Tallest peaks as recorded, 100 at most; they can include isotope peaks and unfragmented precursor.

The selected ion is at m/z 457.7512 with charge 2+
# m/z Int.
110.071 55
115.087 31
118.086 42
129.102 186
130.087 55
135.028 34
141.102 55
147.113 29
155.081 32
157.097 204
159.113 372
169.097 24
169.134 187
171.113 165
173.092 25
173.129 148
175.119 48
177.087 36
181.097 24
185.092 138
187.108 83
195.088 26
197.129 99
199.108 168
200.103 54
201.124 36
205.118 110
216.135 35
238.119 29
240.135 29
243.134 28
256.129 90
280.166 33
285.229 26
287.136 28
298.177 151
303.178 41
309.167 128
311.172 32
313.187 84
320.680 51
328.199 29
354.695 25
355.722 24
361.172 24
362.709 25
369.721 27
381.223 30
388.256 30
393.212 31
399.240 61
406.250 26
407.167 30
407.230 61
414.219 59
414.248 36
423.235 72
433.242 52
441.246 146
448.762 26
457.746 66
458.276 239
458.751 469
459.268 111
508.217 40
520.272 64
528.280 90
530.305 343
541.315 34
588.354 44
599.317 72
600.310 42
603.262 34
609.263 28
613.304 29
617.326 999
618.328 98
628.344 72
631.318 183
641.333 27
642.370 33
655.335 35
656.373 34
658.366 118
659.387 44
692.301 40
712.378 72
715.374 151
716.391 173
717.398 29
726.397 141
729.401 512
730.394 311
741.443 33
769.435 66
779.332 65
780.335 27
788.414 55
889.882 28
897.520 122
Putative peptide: TPVPSKQSA
Match probability: 99%
Molecular formula: C39H67N11O14
Monoisotopic mass: 913.4869 Da
Backbone bonds with an ion: 6 of 8
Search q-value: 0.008
Taxon: Homo sapiens
Measured neutral mass: 913.488 Da
Residues the ladder does not order: K6-Q7, S8-A9
Peak annotations: a_2 = 171.113 | y_2 = 177.087 | b_2-H2O = 181.097 | b_2 = 199.108 | b_3-H2O = 280.166 | y_3-H2O = 287.136 | b_3 = 298.177 | y_6 2+ = 309.167 | int PSK = 313.187 | y_8 2+ = 407.230 | y_4 = 433.242 | int PSKQ = 441.246 | y_5 = 520.272 | int PSKQS = 528.280 | y_6-H2O = 599.317 | y_6 = 617.326 | y_6 13C = 618.328 | y_7 = 716.391 | y_7 13C = 717.398

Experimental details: Derived from Homo sapiens. The sample: material: primary tumor tissue (colon); clinical group: colorectal adenocarcinoma; extract: HLA class I peptides (W6/32 immunoprecipitation). The analysis was done without digesting the sample with a protease. Instrument for these spectra: Orbitrap Ascend.